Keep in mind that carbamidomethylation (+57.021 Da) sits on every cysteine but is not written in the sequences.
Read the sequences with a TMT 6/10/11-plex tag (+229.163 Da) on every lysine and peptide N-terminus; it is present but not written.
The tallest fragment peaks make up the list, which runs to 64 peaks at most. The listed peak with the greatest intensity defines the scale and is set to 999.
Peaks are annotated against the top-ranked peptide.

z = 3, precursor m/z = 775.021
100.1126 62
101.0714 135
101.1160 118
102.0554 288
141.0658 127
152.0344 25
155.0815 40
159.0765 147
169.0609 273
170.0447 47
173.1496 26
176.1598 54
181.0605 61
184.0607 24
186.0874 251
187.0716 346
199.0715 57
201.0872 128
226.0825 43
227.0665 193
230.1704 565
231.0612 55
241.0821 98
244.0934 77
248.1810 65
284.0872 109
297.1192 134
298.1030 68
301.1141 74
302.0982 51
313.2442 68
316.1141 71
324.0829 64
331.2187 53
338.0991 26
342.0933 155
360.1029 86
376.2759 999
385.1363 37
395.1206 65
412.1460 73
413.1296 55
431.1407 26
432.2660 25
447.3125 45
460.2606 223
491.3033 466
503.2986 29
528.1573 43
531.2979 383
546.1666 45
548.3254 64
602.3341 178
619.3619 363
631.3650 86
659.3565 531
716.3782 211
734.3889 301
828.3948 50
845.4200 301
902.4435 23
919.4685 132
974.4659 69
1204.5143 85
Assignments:
y1	376.2759
y2	491.3033
y3	619.3619
y4	734.3889
y6	919.4685
b1	331.2187
b2	460.2606
b3	531.2979
b4	659.3565
b5	716.3782
b6	845.4200
b7	974.4659
b9	1204.5143
y3-NH3	602.3341
y6-NH3	902.4435
b6-NH3	828.3948
a2	432.2660
a3	503.2986
a4	631.3650
GE-CO internal	159.0765
GE-H2O internal	169.0609
QG internal	186.0874
GE internal	187.0716
EA internal	201.0872
DD internal	231.0612
QD internal	244.0934
GEE-H2O internal	298.1030
GQD internal	301.1141
DDA internal	302.0982
GEE internal	316.1141
EDD-H2O internal	342.0933
EDD internal	360.1029
GEED internal	431.1407
imm Q	101.0714
imm E	102.0554
cleaved tag	230.1704
Matches: {"TEAQGEEDDAEGQDQDK": 0.99}
PTMs: only the fixed ones; Chemical formula: C87[13C]8H149N23[15N]2O42; Theoretical neutral mass: 2322.0501 Da; Matched intensity: 80%; Residues the ladder does not order: A10-E11, G12-Q13

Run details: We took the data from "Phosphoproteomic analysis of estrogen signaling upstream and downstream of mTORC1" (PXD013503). Origin (species): Homo sapiens. The spectra were recorded on Q Exactive.